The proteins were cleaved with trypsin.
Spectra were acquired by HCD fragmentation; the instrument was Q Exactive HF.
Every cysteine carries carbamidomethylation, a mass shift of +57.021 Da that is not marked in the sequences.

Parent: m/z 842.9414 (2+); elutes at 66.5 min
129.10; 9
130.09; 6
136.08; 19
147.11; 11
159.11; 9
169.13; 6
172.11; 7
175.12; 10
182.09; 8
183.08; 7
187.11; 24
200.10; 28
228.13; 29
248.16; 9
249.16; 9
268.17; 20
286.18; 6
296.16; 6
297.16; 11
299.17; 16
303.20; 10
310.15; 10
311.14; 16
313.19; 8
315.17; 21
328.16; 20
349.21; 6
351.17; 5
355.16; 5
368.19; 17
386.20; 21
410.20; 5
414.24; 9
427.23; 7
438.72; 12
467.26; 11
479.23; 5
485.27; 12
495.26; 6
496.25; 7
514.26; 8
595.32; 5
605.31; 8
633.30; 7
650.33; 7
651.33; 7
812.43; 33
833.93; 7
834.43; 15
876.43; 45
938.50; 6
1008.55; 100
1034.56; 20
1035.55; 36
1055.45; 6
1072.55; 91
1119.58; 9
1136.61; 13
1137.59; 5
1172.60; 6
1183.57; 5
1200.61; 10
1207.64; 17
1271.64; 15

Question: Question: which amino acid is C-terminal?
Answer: Arginine (R)

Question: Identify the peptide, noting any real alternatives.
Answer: VSVQAQPVPQEM(ox)VTR - 0.99

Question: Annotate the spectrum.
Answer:
* 1008.55 = y9-64
* 1072.55 = y9
* 876.43 = y7
* 812.43 = y7-64
* 187.11 = b2
* 386.20 = internal-SVQA
* 315.17 = internal-SVQ
* 1034.56 = b10
* 268.17 = b3-18
* 328.16 = internal-QAQ
* 1207.64 = y11-64
* 299.17 = internal-VQA
* 1271.64 = y11
* 834.43 = p-17^2
* 1136.61 = y10-64
* 438.72 = y7^2
* 485.27 = b5
* 297.16 = internal-AQP
* 467.26 = b5-18
* 1200.61 = y10
* 175.12 = y1
* 159.11 = a2
* 414.24 = b4
* 427.23 = internal-VQAQ
* 633.30 = y5-18
* 833.93 = p-18^2
* 286.18 = b3
* 1183.57 = y10-17
* 595.32 = b6-18
* 355.16 = internal-PQE

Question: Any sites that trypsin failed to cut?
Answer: Zero.

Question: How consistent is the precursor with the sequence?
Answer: The mass error is +4.1 ppm, as the calculated m/z is 842.9380.